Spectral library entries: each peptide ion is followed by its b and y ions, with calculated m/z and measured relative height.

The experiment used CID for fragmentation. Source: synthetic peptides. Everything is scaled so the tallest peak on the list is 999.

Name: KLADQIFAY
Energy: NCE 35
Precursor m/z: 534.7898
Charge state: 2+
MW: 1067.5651
| m/e | abundance | label |
| ----- | ----- | ----- |
| 182.081 | 410 | y1+ |
| 242.186 | 50 | b2+ |
| 253.118 | 360 | y2+ |
| 313.223 | 40 | b3+ |
| 335.200 | 10 | b6++ |
| 400.187 | 260 | y3+ |
| 408.734 | 60 | b7++ |
| 428.250 | 70 | b4+ |
| 444.253 | 190 | b8++ |
| 513.271 | 150 | y4+ |
| 556.309 | 60 | b5+ |
| 641.329 | 50 | y5+ |
| 669.393 | 350 | b6+ |
| 756.356 | 50 | y6+ |
| 816.461 | 579 | b7+ |
| 827.393 | 60 | y7+ |
| 887.499 | 999 | b8+ |
| 940.477 | 60 | y8+ |

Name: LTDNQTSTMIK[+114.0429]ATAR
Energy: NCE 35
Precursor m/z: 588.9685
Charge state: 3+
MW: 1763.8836
| m/e | abundance | label |
| ----- | ----- | ----- |
| 175.119 | 20 | y1+ |
| 215.139 | 60 | b2+ |
| 246.156 | 50 | y2+ |
| 330.166 | 80 | b3+ |
| 347.204 | 110 | y3+ |
| 387.235 | 120 | y6++ |
| 418.241 | 250 | y4+ |
| 444.209 | 20 | b4+ |
| 452.755 | 100 | y7++ |
| 503.279 | 70 | y8++ |
| 546.795 | 110 | y9++ |
| 572.267 | 70 | b5+ |
| 597.319 | 30 | y10++ |
| 660.379 | 240 | y5+ |
| 661.348 | 100 | y11++ |
| 673.315 | 30 | b6+ |
| 674.332 | 40 | b11++ |
| 709.851 | 40 | b12++ |
| 718.370 | 130 | y12++ |
| 760.347 | 60 | b7+ |
| 773.463 | 100 | y6+ |
| 775.883 | 999 | y13++ |
| 795.893 | 20 | b14++ |
| 826.407 | 350 | y14++ |
| 861.395 | 30 | b8+ |
| 904.503 | 30 | y7+ |
| 992.435 | 40 | b9+ |
| 1005.551 | 20 | y8+ |
| 1092.583 | 20 | y9+ |
| 1105.519 | 20 | b10+ |
| 1193.631 | 10 | y10+ |

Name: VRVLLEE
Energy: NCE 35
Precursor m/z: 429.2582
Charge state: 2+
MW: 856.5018
| m/e | abundance | label |
| ----- | ----- | ----- |
| 148.060 | 330 | y1+ |
| 256.177 | 90 | b2+ |
| 277.103 | 200 | y2+ |
| 291.210 | 10 | b5++ |
| 355.245 | 40 | b3+ |
| 355.732 | 210 | b6++ |
| 379.724 | 10 | y6++ |
| 390.187 | 230 | y3+ |
| 468.329 | 300 | b4+ |
| 503.271 | 40 | y4+ |
| 581.413 | 599 | b5+ |
| 602.340 | 160 | y5+ |
| 710.456 | 999 | b6+ |

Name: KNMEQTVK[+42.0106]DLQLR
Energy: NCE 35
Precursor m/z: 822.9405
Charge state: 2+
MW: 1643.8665
| m/e | abundance | label |
| ----- | ----- | ----- |
| 288.203 | 30 | y2+ |
| 374.186 | 10 | b3+ |
| 416.262 | 60 | y3+ |
| 503.228 | 40 | b4+ |
| 529.346 | 390 | y4+ |
| 615.313 | 10 | b10++ |
| 631.287 | 60 | b5+ |
| 644.373 | 190 | y5+ |
| 732.334 | 40 | b6+ |
| 758.893 | 30 | y12++ |
| 814.478 | 999 | y6+ |
| 831.403 | 30 | b7+ |
| 913.547 | 160 | y7+ |
| 1001.508 | 60 | b8+ |
| 1014.594 | 220 | y8+ |
| 1116.535 | 250 | b9+ |
| 1142.653 | 180 | y9+ |
| 1229.620 | 40 | b10+ |
| 1271.695 | 100 | y10+ |
| 1357.678 | 30 | b11+ |
| 1402.736 | 100 | y11+ |
| 1470.762 | 40 | b12+ |
| 1516.779 | 80 | y12+ |

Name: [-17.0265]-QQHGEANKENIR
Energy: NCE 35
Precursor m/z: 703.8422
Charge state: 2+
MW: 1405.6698
| m/e | abundance | label |
| ----- | ----- | ----- |
| 288.203 | 30 | y2+ |
| 374.654 | 10 | b7++ |
| 377.157 | 360 | b3+ |
| 402.246 | 240 | y3+ |
| 434.178 | 180 | b4+ |
| 503.223 | 10 | b9++ |
| 515.767 | 130 | y9++ |
| 531.289 | 330 | y4+ |
| 560.244 | 30 | b10++ |
| 563.221 | 450 | b5+ |
| 584.297 | 999 | y10++ |
| 634.258 | 300 | b6+ |
| 648.326 | 40 | y11++ |
| 659.383 | 320 | y5+ |
| 748.301 | 150 | b7+ |
| 773.426 | 360 | y6+ |
| 844.464 | 649 | y7+ |
| 876.396 | 120 | b8+ |
| 973.506 | 250 | y8+ |
| 1005.438 | 80 | b9+ |
| 1030.528 | 599 | y9+ |
| 1119.481 | 20 | b10+ |
| 1232.565 | 150 | b11+ |

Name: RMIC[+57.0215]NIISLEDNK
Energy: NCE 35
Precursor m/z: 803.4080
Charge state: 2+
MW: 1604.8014
| m/e | abundance | label |
| ----- | ----- | ----- |
| 261.156 | 210 | y2+ |
| 288.149 | 10 | b2+ |
| 353.174 | 60 | y6++ |
| 376.183 | 130 | y3+ |
| 394.699 | 20 | b6++ |
| 401.233 | 60 | b3+ |
| 451.241 | 20 | b7++ |
| 494.757 | 20 | b8++ |
| 505.225 | 150 | y4+ |
| 561.264 | 50 | b4+ |
| 615.820 | 40 | b10++ |
| 618.309 | 130 | y5+ |
| 659.837 | 20 | y11++ |
| 673.334 | 30 | b11++ |
| 675.307 | 160 | b5+ |
| 705.341 | 450 | y6+ |
| 725.357 | 30 | y12++ |
| 730.355 | 70 | b12++ |
| 788.391 | 310 | b6+ |
| 818.425 | 100 | y7+ |
| 901.475 | 999 | b7+ |
| 931.509 | 30 | y8+ |
| 988.507 | 270 | b8+ |
| 1045.552 | 10 | y9+ |
| 1101.591 | 390 | b9+ |
| 1205.583 | 40 | y10+ |
| 1230.633 | 390 | b10+ |
| 1318.667 | 20 | y11+ |
| 1345.660 | 679 | b11+ |
| 1449.708 | 20 | y12+ |
| 1459.703 | 130 | b12+ |

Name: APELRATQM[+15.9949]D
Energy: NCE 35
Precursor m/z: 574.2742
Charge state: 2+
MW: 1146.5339
| m/e | abundance | label |
| ----- | ----- | ----- |
| 169.097 | 20 | b2+ |
| 281.080 | 320 | y2+ |
| 298.140 | 90 | b3+ |
| 369.166 | 10 | y6++ |
| 409.139 | 130 | y3+ |
| 411.224 | 60 | b4+ |
| 434.238 | 60 | b8++ |
| 490.229 | 120 | y8++ |
| 507.755 | 529 | b9++ |
| 510.186 | 110 | y4+ |
| 538.756 | 999 | y9++ |
| 567.325 | 170 | b5+ |
| 581.224 | 20 | y5+ |
| 638.362 | 210 | b6+ |
| 737.325 | 300 | y6+ |
| 739.410 | 420 | b7+ |
| 850.409 | 250 | y7+ |
| 867.468 | 679 | b8+ |
| 979.451 | 240 | y8+ |

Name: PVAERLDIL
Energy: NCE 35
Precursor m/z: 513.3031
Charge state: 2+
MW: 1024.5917
| m/e | abundance | label |
| ----- | ----- | ----- |
| 197.128 | 220 | b2+ |
| 245.186 | 80 | y2+ |
| 268.166 | 40 | b3+ |
| 277.158 | 10 | b5++ |
| 333.700 | 10 | b6++ |
| 360.213 | 10 | y3+ |
| 391.214 | 929 | b7++ |
| 397.208 | 30 | b4+ |
| 447.756 | 769 | b8++ |
| 473.297 | 40 | y4+ |
| 553.309 | 50 | b5+ |
| 629.398 | 60 | y5+ |
| 666.393 | 60 | b6+ |
| 758.441 | 110 | y6+ |
| 781.420 | 310 | b7+ |
| 829.478 | 999 | y7+ |
| 894.504 | 180 | b8+ |
| 928.546 | 110 | y8+ |

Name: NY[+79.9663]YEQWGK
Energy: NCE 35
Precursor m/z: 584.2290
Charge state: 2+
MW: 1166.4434
| m/e | abundance | label |
| ----- | ----- | ----- |
| 204.134 | 60 | y2+ |
| 358.080 | 559 | b2+ |
| 390.214 | 250 | y3+ |
| 405.693 | 10 | y6++ |
| 518.272 | 200 | y4+ |
| 521.143 | 140 | b3+ |
| 527.208 | 60 | y7++ |
| 647.315 | 220 | y5+ |
| 650.186 | 140 | b4+ |
| 778.244 | 110 | b5+ |
| 810.378 | 999 | y6+ |
| 964.324 | 80 | b6+ |
| 1021.345 | 50 | b7+ |
| 1053.408 | 110 | y7+ |